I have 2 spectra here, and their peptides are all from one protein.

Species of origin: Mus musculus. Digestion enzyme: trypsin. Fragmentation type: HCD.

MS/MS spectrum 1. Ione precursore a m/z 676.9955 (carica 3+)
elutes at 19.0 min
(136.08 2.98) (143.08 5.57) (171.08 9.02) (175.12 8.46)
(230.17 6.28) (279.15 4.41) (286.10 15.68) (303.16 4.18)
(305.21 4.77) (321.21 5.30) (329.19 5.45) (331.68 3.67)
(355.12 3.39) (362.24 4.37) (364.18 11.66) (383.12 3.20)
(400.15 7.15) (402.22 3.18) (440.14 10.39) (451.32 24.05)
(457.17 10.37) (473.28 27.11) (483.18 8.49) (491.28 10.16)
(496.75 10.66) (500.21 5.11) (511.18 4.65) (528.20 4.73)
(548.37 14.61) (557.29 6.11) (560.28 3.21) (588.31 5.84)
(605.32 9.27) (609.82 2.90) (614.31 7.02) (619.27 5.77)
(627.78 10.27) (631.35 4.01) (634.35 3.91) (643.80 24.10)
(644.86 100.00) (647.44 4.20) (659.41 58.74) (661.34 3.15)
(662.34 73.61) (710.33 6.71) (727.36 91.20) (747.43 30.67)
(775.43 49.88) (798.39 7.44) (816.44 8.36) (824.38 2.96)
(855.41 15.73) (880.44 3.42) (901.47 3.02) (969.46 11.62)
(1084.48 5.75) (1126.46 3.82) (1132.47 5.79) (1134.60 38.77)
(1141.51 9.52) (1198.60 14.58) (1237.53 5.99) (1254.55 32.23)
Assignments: 175.12 [y_1], 329.19 [y_3], 557.29 [y_5], 279.15 [y_5^2+], 614.31 [y_6], 727.36 [y_7], 364.18 [y_7^2+], 798.39 [y_8], 855.41 [y_9], 969.46 [y_10], 1084.48 [y_11], 1141.51 [y_12], 1254.55 [y_13], 627.78 [y_13^2+], 362.24 [b_1], 491.28 [b_2], 605.32 [b_3], 662.34 [b_4], 775.43 [b_5], 710.33 [y_7-17], 1237.53 [y_13-17], 619.27 [y_13-17^2+], 634.35 [a_4], 747.43 [a_5], 143.08 [int(P(ox)G-28)], 171.08 [int(P(ox)G)], 286.10 [int(P(ox)GD)], 400.15 [int(P(ox)GDN)], 457.17 [int(P(ox)GDNG)], 528.20 [int(P(ox)GDNGA)], 305.21 [intact tag]
Best match: (tmtpro)-GENGLP(ox)GDNGAP(ox)GPMGPR (probable, 90%)

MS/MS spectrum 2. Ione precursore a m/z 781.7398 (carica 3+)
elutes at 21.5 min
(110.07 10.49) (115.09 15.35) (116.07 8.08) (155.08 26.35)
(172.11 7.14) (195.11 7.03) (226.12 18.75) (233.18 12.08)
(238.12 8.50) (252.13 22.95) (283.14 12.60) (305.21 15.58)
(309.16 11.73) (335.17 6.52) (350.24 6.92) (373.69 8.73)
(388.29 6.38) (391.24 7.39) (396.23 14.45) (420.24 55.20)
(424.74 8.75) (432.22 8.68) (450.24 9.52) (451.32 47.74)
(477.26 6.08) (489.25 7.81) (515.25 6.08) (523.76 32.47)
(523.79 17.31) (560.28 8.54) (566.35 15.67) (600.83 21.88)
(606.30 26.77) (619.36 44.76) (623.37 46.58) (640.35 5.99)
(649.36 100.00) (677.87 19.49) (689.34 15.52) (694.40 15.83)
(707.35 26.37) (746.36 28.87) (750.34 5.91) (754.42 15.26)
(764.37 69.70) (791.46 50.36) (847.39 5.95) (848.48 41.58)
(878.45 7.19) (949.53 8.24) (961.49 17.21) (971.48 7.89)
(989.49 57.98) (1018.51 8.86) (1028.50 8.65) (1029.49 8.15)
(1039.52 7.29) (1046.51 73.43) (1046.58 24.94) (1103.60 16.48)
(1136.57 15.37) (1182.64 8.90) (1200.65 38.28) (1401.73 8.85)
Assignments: 451.32 [y_1], 566.35 [y_2], 623.37 [y_3], 694.40 [y_4], 791.46 [y_5], 396.23 [y_5^2+], 848.48 [y_6], 424.74 [y_6^2+], 949.53 [y_7], 1046.58 [y_8], 523.79 [y_8^2+], 1103.60 [y_9], 1200.65 [y_10], 600.83 [y_10^2+], 649.36 [y_11^2+], 677.87 [y_12^2+], 420.24 [b_1], 477.26 [b_2], 606.30 [b_3], 707.35 [b_4], 764.37 [b_5], 989.49 [b_7], 1046.51 [b_8], 1182.64 [y_10-18], 640.35 [y_11-18^2+], 689.34 [b_4-18], 746.36 [b_5-18], 971.48 [b_7-18], 1028.50 [b_8-18], 1029.49 [b_8-17], 961.49 [a_7], 1018.51 [a_8], 155.08 [int(GP)], 195.11 [int(PP)], 226.12 [int(PQ)], 252.13 [int(GPP)], 283.14 [int(GPQ)], 309.16 [int(GPPG)], 450.24 [int(PPGPT)], 305.21 [intact tag]
Best match: (tmtpro)-N(deam)GETGPQGPPGPTGPAGDK(tmtpro) (secure, 99%)

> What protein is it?
Collagen alpha-1(III) chain (Col3a1, P08121).

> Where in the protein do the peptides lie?
GENGLPGDNGAPGPMGPR (284-301), NGETGPQGPPGPTGPAGDK (610-628).

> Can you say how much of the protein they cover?
The coverage comes to 37 of 1464 residues, or 3%.